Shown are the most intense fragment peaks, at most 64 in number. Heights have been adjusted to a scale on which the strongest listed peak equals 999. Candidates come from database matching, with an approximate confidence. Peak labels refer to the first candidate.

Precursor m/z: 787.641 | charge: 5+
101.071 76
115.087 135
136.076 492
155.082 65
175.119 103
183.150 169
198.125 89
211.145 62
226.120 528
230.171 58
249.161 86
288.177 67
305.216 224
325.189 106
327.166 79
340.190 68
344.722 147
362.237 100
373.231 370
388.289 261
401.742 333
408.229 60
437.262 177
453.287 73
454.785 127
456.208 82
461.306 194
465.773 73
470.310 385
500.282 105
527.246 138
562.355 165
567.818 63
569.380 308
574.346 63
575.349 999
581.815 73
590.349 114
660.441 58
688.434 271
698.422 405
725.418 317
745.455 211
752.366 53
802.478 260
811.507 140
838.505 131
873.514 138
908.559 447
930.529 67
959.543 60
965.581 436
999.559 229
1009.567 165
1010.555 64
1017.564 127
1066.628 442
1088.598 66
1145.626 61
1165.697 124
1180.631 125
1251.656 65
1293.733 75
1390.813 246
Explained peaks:
* 175.12 = y1 +R
* 470.31 = y4 +PVV
* 569.38 = y5 +V
* 698.42 = y6 +E
* 811.51 = y7 +I
* 908.56 = y8 +P
* 454.79 = y8^2
* 965.58 = y9 +G
* 1066.63 = y10 +T
* 1165.70 = y11 +V
* 1390.81 = y13 +PQ
* 362.24 = b1 +[+304.2071]-G
* 461.31 = b2 +V
* 575.35 = b3 +N
* 688.43 = b4 +I
* 745.46 = b5 +G
* 802.48 = b6 +G
* 873.51 = b7 +A
* 930.53 = b8 +G
* 1017.56 = b9 +S
* 1180.63 = b10 +Y
* 1009.57 = b14^2
* 453.29 = y4-NH3
* 574.35 = y11-H2O^2
* 999.56 = b9-H2O
* 660.44 = a4
* 155.08 = int. GP
* 183.15 = int. PI-CO
* 198.13 = int. PQ-CO
* 211.15 = int. PI
* 226.12 = int. PQ
* 325.19 = int. PQV
* 327.17 = int. PQT
* 340.19 = int. PIE
* 456.21 = int. PQTE
* 527.25 = int. PQTEA
* 562.36 = int. EK[+304.2071]
* 725.42 = int. YEK[+304.2071]
* 838.51 = int. IYEK[+304.2071]
* 101.07 = imm Q
* 136.08 = imm Y
* 305.22 = tag ion
Match: [+304.2071]-GVNIGGAGSYIYEK[+304.2071]PQTEAPQVTGPIEVPVVR [firm, 99%]
Modifications: a TMTpro tag on the N-terminus and a TMTpro tag on K14
Intensity explained: 78%
Cleavages seen: 21 of 31
Protein: Cysteine-rich protein 2 (Crip2, Q9DCT8)
Location: 66-97
Protein's organism: Mus musculus
Order not fixed by the main ion series: I11-K14, P15-A19, P20-Q21, P29-V31

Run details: Organism(s): Mus musculus. The sample: material: medial prefrontal cortex. Digestion protease: trypsin. The instrument in this experiment was Orbitrap Fusion Lumos.